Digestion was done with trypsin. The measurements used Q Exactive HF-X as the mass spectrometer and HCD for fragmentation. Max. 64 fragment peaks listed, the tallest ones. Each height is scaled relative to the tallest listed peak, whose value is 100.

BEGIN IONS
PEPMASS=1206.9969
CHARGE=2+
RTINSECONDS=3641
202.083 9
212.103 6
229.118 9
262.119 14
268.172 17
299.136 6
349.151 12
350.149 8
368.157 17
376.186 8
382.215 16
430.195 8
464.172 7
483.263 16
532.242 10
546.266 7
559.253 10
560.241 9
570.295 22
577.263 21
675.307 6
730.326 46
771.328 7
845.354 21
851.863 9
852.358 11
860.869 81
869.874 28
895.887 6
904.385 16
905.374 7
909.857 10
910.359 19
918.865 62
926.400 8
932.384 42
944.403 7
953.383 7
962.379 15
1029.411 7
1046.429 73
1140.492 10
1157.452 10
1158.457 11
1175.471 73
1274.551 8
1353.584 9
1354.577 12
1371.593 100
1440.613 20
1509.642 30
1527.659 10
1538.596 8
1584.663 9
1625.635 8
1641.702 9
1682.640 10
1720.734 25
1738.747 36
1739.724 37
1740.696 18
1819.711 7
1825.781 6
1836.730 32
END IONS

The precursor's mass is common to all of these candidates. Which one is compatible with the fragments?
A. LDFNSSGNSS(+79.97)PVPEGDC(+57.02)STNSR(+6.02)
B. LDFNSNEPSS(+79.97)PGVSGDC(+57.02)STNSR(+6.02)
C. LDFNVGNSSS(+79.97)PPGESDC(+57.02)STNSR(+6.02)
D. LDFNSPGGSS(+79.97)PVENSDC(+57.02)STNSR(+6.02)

Choice D, LDFNSPGGSS(+79.97)PVENSDC(+57.02)STNSR(+6.02). Matched b and y ions: 12 for A, 12 for B, 10 for C and 20 for D.

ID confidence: almost certain
Peak identities: internal-NS 202.083, internal-PGG 212.103, b2 229.118, internal-FN 262.119, y2 268.172, internal-NSP 299.136, internal-FNS 349.151, b3 376.186, y3 382.215, internal-VENS 430.195, y4 483.263, b5-H2O 559.253, b5-NH3 560.241, y5 570.295, b5 577.263, y6 730.326, b8-NH3 771.328, y7 845.354, y17-H3PO4^2 869.874, y17-H2O^2 909.857, y17-NH3^2 910.359, y17^2 918.865, y8 932.384, y18-H2O^2 953.383, y18^2 962.379, y9-NH3 1029.411, y9 1046.429, y10-H2O 1157.452, y10-H2O iso1 1158.457, y10 1175.471, y11 1274.551, y12-H2O 1353.584, y12-NH3 1354.577, y12 1371.593, y13-H3PO4 1440.613, y14-H3PO4 1527.659, y13 1538.596, y15-H3PO4 1584.663, y14 1625.635, y16-H3PO4 1641.702, y15 1682.640, y17-H3PO4 1738.747, y18-H3PO4 1825.781, y17 1836.730